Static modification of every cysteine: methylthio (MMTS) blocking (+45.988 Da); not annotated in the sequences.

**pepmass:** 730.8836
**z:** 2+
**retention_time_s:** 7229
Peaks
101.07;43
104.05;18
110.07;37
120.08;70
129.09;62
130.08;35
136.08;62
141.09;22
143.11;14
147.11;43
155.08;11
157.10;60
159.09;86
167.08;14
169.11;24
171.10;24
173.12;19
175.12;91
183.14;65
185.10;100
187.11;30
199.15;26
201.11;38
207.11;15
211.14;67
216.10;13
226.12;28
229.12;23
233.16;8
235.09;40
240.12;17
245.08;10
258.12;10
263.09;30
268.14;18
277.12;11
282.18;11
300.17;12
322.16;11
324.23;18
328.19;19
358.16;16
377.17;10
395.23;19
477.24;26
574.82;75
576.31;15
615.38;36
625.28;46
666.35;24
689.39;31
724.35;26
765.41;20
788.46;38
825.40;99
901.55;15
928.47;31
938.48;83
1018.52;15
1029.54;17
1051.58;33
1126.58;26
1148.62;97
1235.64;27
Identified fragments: 101.07: a2, 120.08: imm(F), 147.11: y1, 324.23: PLI internal, 377.17: y3, 395.23: PSPL internal, 574.82: y10++, 625.28: y5, 724.35: y6, 825.40: y7, 938.48: y8, 1051.58: y9, 1148.62: y10
Assignment: GAPSPLITVFTDDK - 0.99
PTMs: none | Calculated mass: 1459.7559 Da | Precursor error: -2.2 ppm | Intensity explained: 30% | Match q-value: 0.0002 | Species: Gallus gallus

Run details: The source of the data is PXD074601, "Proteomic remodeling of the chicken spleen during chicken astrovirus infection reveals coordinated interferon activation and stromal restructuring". The sample material stems from Gallus gallus. The protein sample was treated with trypsin for digestion. Analysis was carried out on Q Exactive.